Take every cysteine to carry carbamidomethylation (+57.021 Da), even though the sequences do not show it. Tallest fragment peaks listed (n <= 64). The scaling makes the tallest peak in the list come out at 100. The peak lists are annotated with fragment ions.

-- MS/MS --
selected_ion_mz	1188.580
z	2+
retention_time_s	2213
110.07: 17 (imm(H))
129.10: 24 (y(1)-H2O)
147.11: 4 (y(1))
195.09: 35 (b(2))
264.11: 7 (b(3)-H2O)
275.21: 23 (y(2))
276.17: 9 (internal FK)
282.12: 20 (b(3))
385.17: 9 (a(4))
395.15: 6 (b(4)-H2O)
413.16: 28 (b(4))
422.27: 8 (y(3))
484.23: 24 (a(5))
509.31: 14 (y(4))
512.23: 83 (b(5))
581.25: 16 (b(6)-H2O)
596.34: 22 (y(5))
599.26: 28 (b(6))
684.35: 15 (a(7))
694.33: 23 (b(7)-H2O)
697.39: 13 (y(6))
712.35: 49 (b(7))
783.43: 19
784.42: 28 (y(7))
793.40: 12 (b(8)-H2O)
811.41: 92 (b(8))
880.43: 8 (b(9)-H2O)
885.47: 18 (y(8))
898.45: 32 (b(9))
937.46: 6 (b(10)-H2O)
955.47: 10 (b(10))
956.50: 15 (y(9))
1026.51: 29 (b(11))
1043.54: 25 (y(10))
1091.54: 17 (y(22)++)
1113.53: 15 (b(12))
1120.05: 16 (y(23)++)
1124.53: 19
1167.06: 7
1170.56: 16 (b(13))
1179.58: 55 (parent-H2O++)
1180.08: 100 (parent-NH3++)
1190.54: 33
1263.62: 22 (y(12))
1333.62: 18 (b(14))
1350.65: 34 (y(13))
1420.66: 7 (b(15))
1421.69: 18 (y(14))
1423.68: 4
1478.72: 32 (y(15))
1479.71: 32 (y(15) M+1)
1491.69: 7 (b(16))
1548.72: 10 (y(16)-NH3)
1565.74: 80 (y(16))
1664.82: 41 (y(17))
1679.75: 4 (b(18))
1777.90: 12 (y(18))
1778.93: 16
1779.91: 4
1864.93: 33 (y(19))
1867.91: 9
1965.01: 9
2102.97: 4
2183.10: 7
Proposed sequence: HGSMVSLVSGASGYSATSTSSFKK
Confidence in the match: almost certain
Modifications: none; Matched intensity: 91%; Protein match: Ceramide transfer protein (CERT1, Q9Y5P4); Protein positions: 130-153; Measured neutral mass: 2375.145 Da

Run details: Organism: Homo sapiens. Proteolysis: trypsin. Precursors were fragmented using HCD.